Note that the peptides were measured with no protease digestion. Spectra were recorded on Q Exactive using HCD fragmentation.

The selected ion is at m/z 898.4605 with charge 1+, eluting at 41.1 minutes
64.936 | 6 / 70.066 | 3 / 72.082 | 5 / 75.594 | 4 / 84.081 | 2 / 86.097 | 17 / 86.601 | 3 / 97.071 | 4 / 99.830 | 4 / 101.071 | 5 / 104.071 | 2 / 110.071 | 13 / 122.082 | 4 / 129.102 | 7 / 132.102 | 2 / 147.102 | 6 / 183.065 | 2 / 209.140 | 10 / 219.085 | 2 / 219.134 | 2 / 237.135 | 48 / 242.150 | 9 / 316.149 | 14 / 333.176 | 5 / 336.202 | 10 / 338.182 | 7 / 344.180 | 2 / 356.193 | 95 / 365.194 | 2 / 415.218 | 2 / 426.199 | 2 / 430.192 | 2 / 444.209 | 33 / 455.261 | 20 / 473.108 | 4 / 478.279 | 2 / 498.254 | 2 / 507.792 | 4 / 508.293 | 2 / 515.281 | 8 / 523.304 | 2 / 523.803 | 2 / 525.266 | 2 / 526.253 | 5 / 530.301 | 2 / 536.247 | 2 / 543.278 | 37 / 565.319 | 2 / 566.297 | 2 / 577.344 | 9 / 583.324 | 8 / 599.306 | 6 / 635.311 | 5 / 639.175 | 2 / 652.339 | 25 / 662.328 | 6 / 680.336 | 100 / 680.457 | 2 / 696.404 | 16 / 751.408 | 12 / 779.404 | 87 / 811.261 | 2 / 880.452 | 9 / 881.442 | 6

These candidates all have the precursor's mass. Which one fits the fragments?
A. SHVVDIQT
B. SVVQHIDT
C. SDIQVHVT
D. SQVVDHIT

C, i.e. SDIQVHVT. Looking at matched b and y ions, we get 1 for A, 1 for B, 10 for C and 1 for D.

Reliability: 99%
Assignments:
680.336,b6+
356.193,y3+
779.404,b7+
237.135,VH internal
543.278,b5+
444.209,b4+
652.339,a6+
455.261,y4+
86.097,immonium L/I
696.404,y6+
316.149,b3+
110.071,immonium H
751.408,a7+
336.202,VHV internal
209.140,VH-CO internal
242.150,IQ internal
880.452,parent-H2O+
515.281,a5+
583.324,y5+
338.182,y3-H2O+
662.328,b6-H2O+
881.442,parent-NH3+
526.253,b5-NH3+
101.071,immonium Q
72.082,immonium V
478.279,IQVH internal
426.199,b4-H2O+
525.266,b5-H2O+
219.134,y2+
365.194,QVH internal
566.297,y5-NH3+